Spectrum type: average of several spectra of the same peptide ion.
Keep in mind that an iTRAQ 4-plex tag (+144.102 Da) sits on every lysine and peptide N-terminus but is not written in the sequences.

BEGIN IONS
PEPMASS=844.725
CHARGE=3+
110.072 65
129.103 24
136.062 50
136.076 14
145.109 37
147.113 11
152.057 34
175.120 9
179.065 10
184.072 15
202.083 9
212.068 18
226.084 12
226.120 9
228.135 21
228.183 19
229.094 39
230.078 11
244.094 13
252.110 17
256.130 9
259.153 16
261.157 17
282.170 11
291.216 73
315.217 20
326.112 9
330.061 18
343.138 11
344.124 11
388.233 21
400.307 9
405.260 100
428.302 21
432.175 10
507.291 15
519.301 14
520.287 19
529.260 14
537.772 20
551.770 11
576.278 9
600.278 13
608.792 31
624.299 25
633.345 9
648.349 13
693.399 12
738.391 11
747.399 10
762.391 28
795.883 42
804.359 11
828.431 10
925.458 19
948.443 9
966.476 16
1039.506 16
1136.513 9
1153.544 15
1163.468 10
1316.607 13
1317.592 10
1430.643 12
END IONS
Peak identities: 110.072 [imm. H]; 136.076 [imm. Y]; 145.109 [intact tag]; 202.083 [internal DN-CO]; 228.135 [internal NI]; 229.094 [internal NN]; 230.078 [internal DN]; 244.094 [internal QD]; 252.110 [internal NH]; 282.170 [b1]; 291.216 [y1]; 343.138 [internal NNN]; 388.233 [y2-NH3]; 405.260 [y2]; 520.287 [y3]; 551.770 [b8^2]; 600.278 [b9-NH3^2]; 608.792 [b9^2]; 624.299 [b4]; 648.349 [y4]; 762.391 [y5]; 804.359 [b12^2]; 925.458 [y6]; 948.443 [b7-NH3]; 1039.506 [y7]; 1136.513 [y8-NH3]; 1153.544 [y8]; 1316.607 [y9]; 1317.592 [y9 13C]; 1430.643 [y10]
Peptide candidates:
1. HNNNINNHNYNNYNQDNK (prob. 99%)
Molecular formula: C99[13C]6H154N36[15N]2O36; Theoretical neutral mass: 2531.1530 Da; Explained intensity: 56%

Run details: The origin of the sample is Plasmodium falciparum. Ion dissociation was performed by HCD.